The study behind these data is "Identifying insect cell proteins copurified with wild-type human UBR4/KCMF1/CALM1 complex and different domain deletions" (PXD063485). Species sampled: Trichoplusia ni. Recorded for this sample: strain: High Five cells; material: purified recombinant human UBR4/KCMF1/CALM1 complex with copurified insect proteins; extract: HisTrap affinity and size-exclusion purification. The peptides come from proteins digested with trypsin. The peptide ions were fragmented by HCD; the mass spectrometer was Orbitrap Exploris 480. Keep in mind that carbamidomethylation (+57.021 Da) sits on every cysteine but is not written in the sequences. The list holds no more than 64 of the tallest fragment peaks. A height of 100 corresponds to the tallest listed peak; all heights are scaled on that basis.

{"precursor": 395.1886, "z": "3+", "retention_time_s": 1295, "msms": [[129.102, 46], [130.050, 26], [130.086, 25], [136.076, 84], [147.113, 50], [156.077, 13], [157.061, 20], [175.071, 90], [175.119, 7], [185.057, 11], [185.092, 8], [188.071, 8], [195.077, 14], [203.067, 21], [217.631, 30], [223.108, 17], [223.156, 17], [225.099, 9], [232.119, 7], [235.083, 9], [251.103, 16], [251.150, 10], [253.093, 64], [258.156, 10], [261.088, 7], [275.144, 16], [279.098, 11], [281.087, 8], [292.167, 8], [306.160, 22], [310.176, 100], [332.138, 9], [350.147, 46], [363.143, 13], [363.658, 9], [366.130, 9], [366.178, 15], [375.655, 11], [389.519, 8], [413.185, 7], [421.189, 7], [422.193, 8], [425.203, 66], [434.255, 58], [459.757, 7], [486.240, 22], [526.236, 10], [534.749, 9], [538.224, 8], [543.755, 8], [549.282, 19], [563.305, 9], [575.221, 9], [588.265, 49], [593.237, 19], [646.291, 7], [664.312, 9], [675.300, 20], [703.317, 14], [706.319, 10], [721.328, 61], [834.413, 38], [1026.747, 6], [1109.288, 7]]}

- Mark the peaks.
  y1-H2O: 129.102
y1-NH3: 130.086
y1: 147.113
a2: 185.092
b2-H2O: 195.077
y3++: 217.631
b4++: 232.119
y4++: 275.144
b3-H2O: 332.138
b3: 350.147
int DHL: 366.178
b7++: 375.655
y3: 434.255
y8++: 486.240
y9-H2O++: 534.749
y9++: 543.755
y4: 549.282
y5-H2O: 646.291
y5: 664.312
y6-H2O: 703.317
y6: 721.328
y7: 834.413

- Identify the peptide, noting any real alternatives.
  1. PDHLGDDMRK (99%)